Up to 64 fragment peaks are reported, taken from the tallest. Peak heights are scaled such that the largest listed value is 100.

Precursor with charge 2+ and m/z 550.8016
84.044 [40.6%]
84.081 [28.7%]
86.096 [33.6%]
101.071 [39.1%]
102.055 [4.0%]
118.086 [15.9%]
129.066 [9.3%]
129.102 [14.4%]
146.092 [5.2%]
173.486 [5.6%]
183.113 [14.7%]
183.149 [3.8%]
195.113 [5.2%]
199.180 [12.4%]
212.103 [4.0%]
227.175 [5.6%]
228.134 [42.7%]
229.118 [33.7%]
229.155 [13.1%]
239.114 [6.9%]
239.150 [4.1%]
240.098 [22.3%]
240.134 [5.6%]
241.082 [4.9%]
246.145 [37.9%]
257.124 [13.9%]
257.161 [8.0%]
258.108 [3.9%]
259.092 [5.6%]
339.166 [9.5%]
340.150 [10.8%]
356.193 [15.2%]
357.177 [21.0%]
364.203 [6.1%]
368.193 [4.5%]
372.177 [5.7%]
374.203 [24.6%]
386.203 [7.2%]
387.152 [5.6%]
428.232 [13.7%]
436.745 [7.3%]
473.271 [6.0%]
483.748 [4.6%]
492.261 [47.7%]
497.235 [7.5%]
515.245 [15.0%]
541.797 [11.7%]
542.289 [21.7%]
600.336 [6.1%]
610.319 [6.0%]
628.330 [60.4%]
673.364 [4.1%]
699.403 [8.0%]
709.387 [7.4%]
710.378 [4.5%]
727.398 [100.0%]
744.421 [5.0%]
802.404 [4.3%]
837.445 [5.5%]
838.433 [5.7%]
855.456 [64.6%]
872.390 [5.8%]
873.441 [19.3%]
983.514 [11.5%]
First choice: KQEELVQQV
Confidence in the match: confident, 99%
Modified residues: none
Molecular formula: C47H81N13O17
Mass error: +1.2 ppm
Backbone bonds with an ion: 7 of 8
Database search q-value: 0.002
Source protein: Methyl-CpG-binding domain protein 3 (MBD3, O95983)
Taxon: Homo sapiens
Fragment matches: 727.40 [b6], 855.46 [b7], 628.33 [b5], 492.26 [b8++], 228.13 [y2-H2O], 84.04 [immonium E-H2O], 101.07 [immonium Q], 246.15 [y2], 229.12 [y2-NH3], 86.10 [immonium L/I], 84.08 [immonium K-NH3], 374.20 [y3], 240.10 [internal QE-H2O], 542.29 [precursor-NH3++], 357.18 [y3-NH3], 118.09 [y1], 356.19 [y3-H2O], 515.25 [b4], 257.12 [internal QQ], 428.23 [b7++], 541.80 [precursor-H2O++], 983.51 [b8], 257.16 [b2], 699.40 [a6], 497.24 [b4-H2O], 709.39 [b6-H2O], 386.20 [b3], 600.34 [a5], 364.20 [b6++], 610.32 [b5-H2O], 473.27 [y4], 838.43 [b7-NH3], 372.18 [internal EEL], 387.15 [internal QEE], 259.09 [internal EE], 240.13 [b2-NH3], 837.45 [b7-H2O], 241.08 [internal EE-H2O], 483.75 [b8-NH3++], 710.38 [b6-NH3], 368.19 [b3-H2O], 239.15 [b2-H2O], 102.06 [immonium E], 258.11 [internal QE]

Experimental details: The sample is from Homo sapiens. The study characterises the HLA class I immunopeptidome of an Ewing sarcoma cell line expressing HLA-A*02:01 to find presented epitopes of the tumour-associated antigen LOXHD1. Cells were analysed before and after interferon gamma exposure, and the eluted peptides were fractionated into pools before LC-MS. The peptides were analyzed without enzymatic digestion. Instrument and fragmentation method: Orbitrap Fusion, HCD.